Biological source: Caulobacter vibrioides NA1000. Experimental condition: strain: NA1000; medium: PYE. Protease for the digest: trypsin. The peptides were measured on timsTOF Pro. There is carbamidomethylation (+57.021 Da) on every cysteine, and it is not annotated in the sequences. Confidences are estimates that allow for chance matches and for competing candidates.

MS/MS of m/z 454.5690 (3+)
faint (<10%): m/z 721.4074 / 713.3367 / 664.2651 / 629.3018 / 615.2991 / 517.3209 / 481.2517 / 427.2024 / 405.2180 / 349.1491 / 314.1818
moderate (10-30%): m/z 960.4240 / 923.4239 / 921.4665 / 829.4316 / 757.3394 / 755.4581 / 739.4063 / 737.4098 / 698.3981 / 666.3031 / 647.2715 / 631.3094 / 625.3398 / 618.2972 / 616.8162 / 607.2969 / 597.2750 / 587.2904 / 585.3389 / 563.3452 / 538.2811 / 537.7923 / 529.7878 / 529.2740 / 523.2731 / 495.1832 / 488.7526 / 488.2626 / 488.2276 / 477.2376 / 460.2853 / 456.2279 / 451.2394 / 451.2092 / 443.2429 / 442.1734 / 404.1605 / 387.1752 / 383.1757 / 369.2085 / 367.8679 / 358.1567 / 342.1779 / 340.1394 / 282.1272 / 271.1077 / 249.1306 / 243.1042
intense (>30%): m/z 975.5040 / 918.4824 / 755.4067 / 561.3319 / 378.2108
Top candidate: WTVGYGHTLTAR - 0.99
Modifications: none
Elemental formula: C62H92N18O17
Intensity explained: 38%
Bonds covered: 7 of 11
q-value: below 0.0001
Protein match: Lysozyme (spmX, A0A0H3C9Y4)
Location: 33-44
Species: Caulobacter vibrioides
Neutral mass: 1360.685 Da
Assigned peaks: {"369.2085": "y7-H2O++", "378.2108": "y7++", "460.2853": "y4+", "488.2626": "y9++", "529.2740": "y10-NH3++", "537.7923": "y10++", "561.3319": "y5+", "607.2969": "b5+", "698.3981": "y6+", "737.4098": "y7-H2O+", "755.4067": "y7+", "918.4824": "y8+", "975.5040": "y9+"}